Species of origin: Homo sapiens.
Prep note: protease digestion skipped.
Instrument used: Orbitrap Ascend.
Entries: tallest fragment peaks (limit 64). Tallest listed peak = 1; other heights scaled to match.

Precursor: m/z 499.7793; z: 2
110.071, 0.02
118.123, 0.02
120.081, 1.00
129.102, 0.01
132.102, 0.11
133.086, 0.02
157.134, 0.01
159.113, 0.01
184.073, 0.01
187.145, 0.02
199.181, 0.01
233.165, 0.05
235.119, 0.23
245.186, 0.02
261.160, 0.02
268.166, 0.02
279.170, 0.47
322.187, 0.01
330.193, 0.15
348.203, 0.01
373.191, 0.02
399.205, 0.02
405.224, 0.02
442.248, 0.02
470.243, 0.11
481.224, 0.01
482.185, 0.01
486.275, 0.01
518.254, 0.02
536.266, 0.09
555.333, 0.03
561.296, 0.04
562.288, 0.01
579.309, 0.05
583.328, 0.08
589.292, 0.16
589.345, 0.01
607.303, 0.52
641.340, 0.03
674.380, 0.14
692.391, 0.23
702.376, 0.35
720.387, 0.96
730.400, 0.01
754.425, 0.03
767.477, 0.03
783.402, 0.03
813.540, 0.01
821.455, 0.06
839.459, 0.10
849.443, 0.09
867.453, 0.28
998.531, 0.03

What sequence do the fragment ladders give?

The neutral mass calculated from the precursor m/z 499.7793 and charge 2+ is 997.544 Da.

The b ladder begins at 1.007 (a proton) and is read from the N-terminus:
b2 235.119: +234.112 = possibly A + Y, or F + S, or H + P
b3 348.203: +113.084 = L/I
b4 405.224: +57.021 = G
b5 536.266: +131.042 = M
b6 607.303: +71.037 = A
b7 720.387: +113.084 = L/I
b8 867.453: +147.066 = F
Step from the last b ion to MH+ less water: 113.09 = L/I

These steps get as far as <gap 234.112>LGMALFL, leaving the gaps open. Mass does not tell L from I, so L stands for either.

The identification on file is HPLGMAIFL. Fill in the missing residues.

234.112 Da is HP, whose residues add up to 234.112.
Whole peptide: calculated 997.542 Da, measured 997.544.

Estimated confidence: 99%
Explained peaks: 132.102 y1 +L, 279.170 y2 +F, 235.119 b2 +HP, 348.203 b3 +L, 405.224 b4 +G, 536.266 b5 +M, 607.303 b6 +A, 720.387 b7 +I, 867.453 b8 +F, 261.160 y2-H2O, 330.193 b3-H2O, 518.254 b5-H2O, 589.292 b6-H2O, 702.376 b7-H2O, 849.443 b8-H2O, 579.309 a6, 692.391 a7, 839.459 a8, 268.166 internal-PLG, 373.191 internal-LGMA, 399.205 internal-PLGM, 470.243 internal-PLGMA, 583.328 internal-PLGMAI, 110.071 immonium H, 120.081 immonium F